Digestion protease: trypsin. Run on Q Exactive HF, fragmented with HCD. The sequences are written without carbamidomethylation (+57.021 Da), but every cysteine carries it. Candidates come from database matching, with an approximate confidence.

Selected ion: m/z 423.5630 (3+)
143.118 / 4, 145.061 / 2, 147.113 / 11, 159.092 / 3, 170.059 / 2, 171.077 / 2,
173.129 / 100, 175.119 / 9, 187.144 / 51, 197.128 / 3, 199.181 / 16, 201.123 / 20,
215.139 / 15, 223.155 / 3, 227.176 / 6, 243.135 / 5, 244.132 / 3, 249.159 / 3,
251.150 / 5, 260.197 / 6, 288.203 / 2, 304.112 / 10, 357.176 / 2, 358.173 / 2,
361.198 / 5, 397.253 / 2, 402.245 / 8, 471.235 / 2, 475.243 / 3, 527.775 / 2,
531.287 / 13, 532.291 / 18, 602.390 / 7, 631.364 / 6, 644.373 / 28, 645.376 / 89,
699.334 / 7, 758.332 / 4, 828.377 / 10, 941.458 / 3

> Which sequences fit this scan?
{"TLILESHNWR": 0.99}

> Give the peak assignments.
187.144 a2, 215.139 b2, 828.377 y6, 175.119 y1, 699.334 y5, 361.198 y2, 475.243 y3, 941.458 y7, 159.092 imm W, 197.128 b2-H2O, 471.235 y7++, 527.775 y8++

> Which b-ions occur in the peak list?
b2.